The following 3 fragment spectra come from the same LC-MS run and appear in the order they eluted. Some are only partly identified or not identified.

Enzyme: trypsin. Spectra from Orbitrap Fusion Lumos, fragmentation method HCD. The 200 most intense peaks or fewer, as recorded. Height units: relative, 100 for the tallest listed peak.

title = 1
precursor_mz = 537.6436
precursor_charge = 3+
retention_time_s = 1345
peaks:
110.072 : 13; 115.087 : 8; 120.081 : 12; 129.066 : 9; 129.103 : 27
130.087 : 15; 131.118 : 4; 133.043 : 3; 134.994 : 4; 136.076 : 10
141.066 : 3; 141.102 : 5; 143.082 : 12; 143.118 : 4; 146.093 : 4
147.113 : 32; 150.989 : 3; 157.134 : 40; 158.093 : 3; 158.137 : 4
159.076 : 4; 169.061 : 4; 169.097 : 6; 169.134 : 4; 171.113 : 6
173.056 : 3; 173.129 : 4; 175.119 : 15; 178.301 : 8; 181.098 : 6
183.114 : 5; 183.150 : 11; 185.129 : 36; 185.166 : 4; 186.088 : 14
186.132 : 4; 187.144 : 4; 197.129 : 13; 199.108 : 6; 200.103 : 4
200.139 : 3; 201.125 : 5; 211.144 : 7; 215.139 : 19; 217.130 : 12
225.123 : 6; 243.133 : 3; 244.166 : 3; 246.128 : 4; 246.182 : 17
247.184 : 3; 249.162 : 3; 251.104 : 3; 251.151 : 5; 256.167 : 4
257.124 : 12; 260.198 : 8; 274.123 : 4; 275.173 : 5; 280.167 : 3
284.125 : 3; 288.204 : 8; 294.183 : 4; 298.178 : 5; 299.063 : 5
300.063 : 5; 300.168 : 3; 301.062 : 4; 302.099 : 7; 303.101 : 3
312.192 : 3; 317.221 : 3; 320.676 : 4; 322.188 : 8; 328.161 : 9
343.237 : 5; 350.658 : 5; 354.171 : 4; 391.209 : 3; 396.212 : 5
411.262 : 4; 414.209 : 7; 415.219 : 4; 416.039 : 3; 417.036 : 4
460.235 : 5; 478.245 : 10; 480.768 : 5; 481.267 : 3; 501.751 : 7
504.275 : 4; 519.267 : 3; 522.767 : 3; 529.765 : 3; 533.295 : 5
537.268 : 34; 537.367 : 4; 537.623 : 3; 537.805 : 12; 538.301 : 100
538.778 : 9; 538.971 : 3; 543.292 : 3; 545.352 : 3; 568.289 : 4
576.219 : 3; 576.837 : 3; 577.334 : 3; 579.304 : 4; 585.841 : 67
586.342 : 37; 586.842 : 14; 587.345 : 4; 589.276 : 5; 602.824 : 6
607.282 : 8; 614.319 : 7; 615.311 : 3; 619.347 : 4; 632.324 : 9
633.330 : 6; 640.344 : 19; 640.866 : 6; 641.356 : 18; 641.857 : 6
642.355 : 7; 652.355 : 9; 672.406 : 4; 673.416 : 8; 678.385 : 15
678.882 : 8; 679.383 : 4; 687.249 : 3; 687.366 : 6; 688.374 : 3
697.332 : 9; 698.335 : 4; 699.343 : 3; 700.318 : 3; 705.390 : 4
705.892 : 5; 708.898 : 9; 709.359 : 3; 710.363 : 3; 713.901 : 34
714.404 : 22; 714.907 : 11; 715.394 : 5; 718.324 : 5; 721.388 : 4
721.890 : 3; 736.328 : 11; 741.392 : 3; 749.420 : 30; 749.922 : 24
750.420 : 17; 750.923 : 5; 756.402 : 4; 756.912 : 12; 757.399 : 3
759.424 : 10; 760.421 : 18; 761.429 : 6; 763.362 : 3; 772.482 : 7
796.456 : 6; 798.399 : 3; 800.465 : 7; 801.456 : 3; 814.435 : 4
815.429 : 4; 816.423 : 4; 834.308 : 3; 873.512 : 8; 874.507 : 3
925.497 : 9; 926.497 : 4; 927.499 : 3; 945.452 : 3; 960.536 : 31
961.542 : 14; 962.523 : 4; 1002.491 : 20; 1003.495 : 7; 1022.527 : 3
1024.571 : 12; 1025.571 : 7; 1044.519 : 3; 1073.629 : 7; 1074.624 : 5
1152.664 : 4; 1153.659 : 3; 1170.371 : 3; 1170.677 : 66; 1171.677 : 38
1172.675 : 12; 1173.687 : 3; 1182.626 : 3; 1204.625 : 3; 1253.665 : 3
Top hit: none found

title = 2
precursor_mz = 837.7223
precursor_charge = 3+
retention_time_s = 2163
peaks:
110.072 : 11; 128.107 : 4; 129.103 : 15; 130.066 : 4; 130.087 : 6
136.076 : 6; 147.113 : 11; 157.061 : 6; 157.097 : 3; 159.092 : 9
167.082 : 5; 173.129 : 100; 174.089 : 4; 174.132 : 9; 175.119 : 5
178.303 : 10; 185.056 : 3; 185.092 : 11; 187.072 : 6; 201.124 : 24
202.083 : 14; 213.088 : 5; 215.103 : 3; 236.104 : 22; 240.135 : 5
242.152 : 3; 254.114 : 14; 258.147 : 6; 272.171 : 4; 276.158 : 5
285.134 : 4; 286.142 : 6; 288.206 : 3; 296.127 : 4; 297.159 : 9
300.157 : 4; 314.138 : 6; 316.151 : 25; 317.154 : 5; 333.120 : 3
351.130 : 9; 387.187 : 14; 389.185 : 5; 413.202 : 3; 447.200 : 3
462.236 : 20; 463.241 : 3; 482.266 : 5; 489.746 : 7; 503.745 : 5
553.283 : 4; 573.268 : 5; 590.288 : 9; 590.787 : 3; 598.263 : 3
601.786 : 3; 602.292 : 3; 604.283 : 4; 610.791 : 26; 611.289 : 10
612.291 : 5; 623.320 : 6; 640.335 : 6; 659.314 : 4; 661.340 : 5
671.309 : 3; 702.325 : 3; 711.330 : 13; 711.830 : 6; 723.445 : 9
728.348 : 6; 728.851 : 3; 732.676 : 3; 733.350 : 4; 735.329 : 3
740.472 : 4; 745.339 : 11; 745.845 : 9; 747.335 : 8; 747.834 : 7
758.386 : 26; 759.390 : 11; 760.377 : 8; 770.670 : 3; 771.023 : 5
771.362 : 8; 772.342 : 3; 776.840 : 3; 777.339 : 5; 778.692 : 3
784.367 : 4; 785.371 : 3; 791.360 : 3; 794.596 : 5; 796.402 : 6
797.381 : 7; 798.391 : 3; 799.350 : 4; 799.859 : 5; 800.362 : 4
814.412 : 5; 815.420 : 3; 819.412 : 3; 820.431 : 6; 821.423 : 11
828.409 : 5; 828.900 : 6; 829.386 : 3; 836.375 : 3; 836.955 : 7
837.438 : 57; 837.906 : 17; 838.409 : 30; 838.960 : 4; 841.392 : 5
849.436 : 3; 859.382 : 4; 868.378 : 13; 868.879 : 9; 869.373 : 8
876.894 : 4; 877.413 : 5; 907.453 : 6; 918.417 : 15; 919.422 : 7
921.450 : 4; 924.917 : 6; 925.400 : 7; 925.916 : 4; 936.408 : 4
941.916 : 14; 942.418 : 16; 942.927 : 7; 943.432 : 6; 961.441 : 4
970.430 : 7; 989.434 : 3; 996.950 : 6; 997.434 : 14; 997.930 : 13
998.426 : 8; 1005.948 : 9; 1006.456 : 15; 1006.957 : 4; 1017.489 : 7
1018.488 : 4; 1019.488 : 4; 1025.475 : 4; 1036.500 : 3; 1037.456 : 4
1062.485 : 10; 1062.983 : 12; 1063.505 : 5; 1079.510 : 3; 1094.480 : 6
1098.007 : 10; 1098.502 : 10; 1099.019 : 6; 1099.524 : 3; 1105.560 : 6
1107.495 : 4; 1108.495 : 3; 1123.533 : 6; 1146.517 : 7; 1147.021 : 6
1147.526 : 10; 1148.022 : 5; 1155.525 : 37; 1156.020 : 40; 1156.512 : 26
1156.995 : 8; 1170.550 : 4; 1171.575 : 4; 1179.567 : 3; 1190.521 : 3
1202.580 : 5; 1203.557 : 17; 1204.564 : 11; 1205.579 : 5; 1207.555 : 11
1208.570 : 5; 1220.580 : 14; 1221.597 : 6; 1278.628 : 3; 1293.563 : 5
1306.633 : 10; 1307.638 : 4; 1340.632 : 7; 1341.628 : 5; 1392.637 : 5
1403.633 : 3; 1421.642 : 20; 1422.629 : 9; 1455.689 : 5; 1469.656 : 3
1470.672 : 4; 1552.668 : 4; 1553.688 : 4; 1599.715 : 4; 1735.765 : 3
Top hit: TVDALQFHEQ(+0.98)HGEVC(+57.02)PAQWEK selected as M+1
Est. probability: 90%
Modifications: deamidation on Q10 and carbamidomethylation on C15
Share of listed intensity explained: 49%
Residues whose order the peaks leave open: T1-V2, H8-E9
Matched peaks: 173.129 a2+; 1156.020 y19++ isotope; 1155.525 y19++; 758.386 y6+; 1156.512 y19++ 2nd isotope; 316.151 b3+; 201.124 b2+; 462.236 y3+; 1203.557 y10+; 942.418 y15++ isotope; 918.417 y7+; 1006.456 y16++ isotope; 129.103 y1-H2O+; 997.434 y16-NH3++; 941.916 y15++; 387.187 b4+; 868.378 y14++; 997.930 y16-NH3++ isotope; 1062.983 y17++ isotope; 1204.564 y10+ isotope; 147.113 y1+; 110.072 imm. H; 759.390 y6+ isotope; 1062.485 y17++; 1098.007 y18++; 1098.502 y18++ isotope; 1147.526 y9+ isotope; 159.092 imm. W; 868.879 y14++ isotope; 590.288 y4+; 1005.948 y16++; 174.132 a2+ isotope; 297.159 internal-PAQ; 747.335 b13++; 998.426 y16-NH3++ 2nd isotope; 869.373 y14++ 2nd isotope; 919.422 y7+ isotope; 1146.517 y9+; 942.927 y15++ 2nd isotope; 1017.489 y8+; 1340.632 y11+; 747.834 b13++ isotope; 925.400 b16++; 258.147 y2-H2O+; 996.950 y16-H2O++; 286.142 internal-VDA; 187.072 internal-DA; 943.432 y15++ 3rd isotope; 130.087 y1-NH3+; 661.340 y5+; 276.158 y2+; 482.266 b5-H2O+; 573.268 y4-NH3+; 1341.628 y11+ isotope; 317.154 b3+ isotope; 1470.672 y12+ isotope; 1006.957 y16++ 2nd isotope; 130.066 y2-NH3++; 1018.488 y8+ isotope; 876.894 b15++; 1019.488 y8+ 2nd isotope; 1170.550 b10+; 300.157 internal-DAL; 285.134 internal-FH; 859.382 y14-H2O++; 463.241 y3+ isotope; 735.329 y12++; 215.103 internal-VD; 1735.765 y14+; 242.152 internal-LQ; 1469.656 y12+

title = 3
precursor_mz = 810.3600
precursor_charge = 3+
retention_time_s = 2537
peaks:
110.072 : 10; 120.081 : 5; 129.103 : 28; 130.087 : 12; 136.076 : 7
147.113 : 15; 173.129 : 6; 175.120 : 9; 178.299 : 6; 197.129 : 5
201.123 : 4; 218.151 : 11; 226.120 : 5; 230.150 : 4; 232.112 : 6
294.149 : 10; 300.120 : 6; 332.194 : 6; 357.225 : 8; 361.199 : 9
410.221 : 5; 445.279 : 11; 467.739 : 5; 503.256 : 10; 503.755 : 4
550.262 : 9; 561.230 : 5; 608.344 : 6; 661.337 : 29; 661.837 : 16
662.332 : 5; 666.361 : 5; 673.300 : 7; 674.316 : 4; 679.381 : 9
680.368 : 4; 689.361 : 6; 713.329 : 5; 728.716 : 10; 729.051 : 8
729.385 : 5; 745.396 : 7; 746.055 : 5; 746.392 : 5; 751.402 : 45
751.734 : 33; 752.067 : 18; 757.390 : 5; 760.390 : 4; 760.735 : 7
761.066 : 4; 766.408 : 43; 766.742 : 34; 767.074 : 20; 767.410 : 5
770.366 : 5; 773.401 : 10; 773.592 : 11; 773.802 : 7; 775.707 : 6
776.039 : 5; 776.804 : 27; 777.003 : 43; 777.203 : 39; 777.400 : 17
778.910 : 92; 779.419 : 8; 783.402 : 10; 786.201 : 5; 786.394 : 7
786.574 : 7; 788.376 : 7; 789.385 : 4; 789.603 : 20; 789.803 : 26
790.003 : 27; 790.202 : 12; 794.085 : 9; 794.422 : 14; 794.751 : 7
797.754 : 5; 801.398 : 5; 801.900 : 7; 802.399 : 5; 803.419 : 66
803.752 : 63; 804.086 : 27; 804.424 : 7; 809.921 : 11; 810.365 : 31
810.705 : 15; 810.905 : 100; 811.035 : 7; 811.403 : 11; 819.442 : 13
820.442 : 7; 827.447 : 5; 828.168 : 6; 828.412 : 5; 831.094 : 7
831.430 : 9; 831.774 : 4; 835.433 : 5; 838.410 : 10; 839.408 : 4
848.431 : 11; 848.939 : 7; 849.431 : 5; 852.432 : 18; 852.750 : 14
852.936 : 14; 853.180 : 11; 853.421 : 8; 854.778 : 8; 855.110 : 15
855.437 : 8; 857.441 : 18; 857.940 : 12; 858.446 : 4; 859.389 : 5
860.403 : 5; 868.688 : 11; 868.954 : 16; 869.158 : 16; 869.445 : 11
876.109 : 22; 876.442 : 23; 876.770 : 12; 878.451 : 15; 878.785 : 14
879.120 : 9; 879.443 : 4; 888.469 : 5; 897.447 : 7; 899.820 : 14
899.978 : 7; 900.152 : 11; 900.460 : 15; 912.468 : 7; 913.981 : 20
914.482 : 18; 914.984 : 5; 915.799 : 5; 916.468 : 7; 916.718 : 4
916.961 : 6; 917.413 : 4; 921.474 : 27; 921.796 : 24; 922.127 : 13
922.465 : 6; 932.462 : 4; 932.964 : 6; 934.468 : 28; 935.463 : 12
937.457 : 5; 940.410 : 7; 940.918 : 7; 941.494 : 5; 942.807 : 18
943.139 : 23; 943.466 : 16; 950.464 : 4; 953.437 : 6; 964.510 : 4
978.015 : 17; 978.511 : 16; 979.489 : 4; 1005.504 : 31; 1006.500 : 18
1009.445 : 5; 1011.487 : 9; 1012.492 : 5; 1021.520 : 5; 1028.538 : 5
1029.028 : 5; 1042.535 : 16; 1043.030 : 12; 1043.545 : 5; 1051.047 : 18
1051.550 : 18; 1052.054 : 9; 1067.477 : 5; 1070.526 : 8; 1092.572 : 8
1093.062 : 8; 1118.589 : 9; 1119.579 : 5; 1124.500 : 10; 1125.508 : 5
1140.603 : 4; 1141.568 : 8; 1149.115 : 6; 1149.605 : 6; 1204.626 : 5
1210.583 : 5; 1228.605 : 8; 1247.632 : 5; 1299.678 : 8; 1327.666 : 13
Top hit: (+27.99)-VDGLHYFSDDKGNDGDQTYVR
Est. probability: 35%
Matched peaks: 810.365 precursor+++; 810.705 precursor+++ isotope; 110.072 imm. H; 1124.500 y10+; 838.410 y7+; 175.120 y1+; 550.262 b5+; 940.410 y16++; 811.035 precursor+++ 2nd isotope; 136.076 imm. Y; 940.918 y16++ isotope; 300.120 b3+; 953.437 y8+; 1125.508 y10+ isotope; 120.081 imm. F; 713.329 b6+; 1067.477 y9+; 666.361 y5+; 839.408 y7+ isotope